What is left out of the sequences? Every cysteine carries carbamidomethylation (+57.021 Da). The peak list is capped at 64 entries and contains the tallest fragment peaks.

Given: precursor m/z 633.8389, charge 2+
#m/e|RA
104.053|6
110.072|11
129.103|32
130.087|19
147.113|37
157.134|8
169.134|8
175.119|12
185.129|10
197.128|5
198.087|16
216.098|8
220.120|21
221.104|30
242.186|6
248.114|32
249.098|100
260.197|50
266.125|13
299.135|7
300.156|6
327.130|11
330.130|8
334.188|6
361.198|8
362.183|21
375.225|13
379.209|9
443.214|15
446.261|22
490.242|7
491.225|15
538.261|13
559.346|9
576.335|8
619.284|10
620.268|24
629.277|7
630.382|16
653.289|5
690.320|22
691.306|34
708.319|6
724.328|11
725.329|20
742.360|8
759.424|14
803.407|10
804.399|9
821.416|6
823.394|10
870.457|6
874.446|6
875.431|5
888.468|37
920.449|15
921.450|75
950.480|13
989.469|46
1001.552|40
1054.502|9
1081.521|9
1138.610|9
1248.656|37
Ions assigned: 147.113 y1 | 260.197 y2 | 375.225 y3 | 446.261 y4 | 559.346 y5 | 630.382 y6 | 759.424 y7 | 888.468 y8 | 1001.552 y9 | 1138.610 y10 | 266.125 b2 | 379.209 b3 | 821.416 b7 | 129.103 y1-H2O | 130.087 y1-NH3 | 242.186 y2-H2O | 870.457 y8-H2O | 248.114 b2-H2O | 249.098 b2-NH3 | 361.198 b3-H2O | 362.183 b3-NH3 | 490.242 b4-H2O | 491.225 b4-NH3 | 619.284 b5-H2O | 620.268 b5-NH3 | 690.320 b6-H2O | 691.306 b6-NH3 | 803.407 b7-H2O | 874.446 b8-H2O | 875.431 b8-NH3 | 989.469 b9-H2O | 157.134 int. AI-CO | 185.129 int. AI | 300.156 int. IAD | 330.130 int. EEA | 443.214 int. IEEA | 110.072 imm(H)
Leading candidate: QHIEEAIADLK 99%
Molecular formula: C55H91N15O19
Theoretical neutral mass: 1265.6616 Da
Precursor error: +1.3 ppm
Explained intensity: 66%
Bond coverage: 10 of 10
Precursor neutral mass: 1265.663 Da
Order not fixed by the main ion series: none
Probable second peptide in the scan: GGTEPVADFTDR, charge 2, m/z 632.79; its peaks: 175.119 y1 | 216.098 b3 | 538.261 y4 | 653.289 y5 | 724.328 y6 | 823.394 y7 | 920.449 y8

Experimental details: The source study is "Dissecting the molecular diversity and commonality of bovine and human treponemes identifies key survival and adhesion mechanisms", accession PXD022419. Recorded for this sample: organism: Treponema phagedenis; material: cell pellet. Protein digestion was performed with trypsin. Measured on Q Exactive.